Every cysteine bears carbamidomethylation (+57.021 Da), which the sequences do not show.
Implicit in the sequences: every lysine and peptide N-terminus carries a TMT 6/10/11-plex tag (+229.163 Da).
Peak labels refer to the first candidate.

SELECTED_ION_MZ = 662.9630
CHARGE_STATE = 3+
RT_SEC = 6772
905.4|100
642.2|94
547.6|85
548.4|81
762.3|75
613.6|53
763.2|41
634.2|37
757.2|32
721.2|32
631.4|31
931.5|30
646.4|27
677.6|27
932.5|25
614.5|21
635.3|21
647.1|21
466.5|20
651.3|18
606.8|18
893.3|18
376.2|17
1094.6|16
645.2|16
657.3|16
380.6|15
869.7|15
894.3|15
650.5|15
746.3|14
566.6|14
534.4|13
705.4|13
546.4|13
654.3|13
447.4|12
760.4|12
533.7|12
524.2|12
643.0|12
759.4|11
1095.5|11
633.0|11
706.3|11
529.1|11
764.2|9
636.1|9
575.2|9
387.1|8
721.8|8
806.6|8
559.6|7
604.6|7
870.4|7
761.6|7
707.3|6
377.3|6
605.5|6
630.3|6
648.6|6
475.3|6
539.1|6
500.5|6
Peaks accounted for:
- 387.1: y3+
- 634.2: y5+
- 705.4: y6+
- 762.3: y7+
- 893.3: y8+
- 447.4: y8++
- 646.4: b4+
- 759.4: b5+
- 931.5: b7+
- 1094.6: b8+
- 547.6: b8++
- 613.6: b9++
- 642.2: b10++
- 677.6: b11++
- 721.2: b12++
- 869.7: b14++
- 633.0: b10-H2O++
- 529.1: y4-H2O+ or y9++
- 763.2: y7+ M+1
- 1095.5: b8+ M+1
Likeliest peptide: VVM[Oxidation]ALGDYMGASCHAC (prob. 99%)
Mods: oxidation on M3
Chemical formula: C79[13C]4H132N21[15N]O26S4
Theoretical neutral mass: 1985.8671 Da
Mass error: +0.1 ppm
Bonds covered: 10 of 15
Protein match: Eukaryotic initiation factor 4A-I (EIF4A1, P60842)
Organism: Homo sapiens
Measured neutral mass: 1985.867 Da

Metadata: The sample comes from Homo sapiens. Recorded for this sample: run type: fraction series; strain: Jurkat; material: cells; health: T-cell acute lymphoblastic leukemia cell line; time: 4 hours; tmt channels: vehicle (DMSO) x3, ALV1 1 µM, ALV2 1 µM; fraction: 6. Protease used: trypsin. Mass spectrometer Orbitrap Fusion Lumos, fragmentation CID. MS2 resolution: low (0.5 m/z tolerance).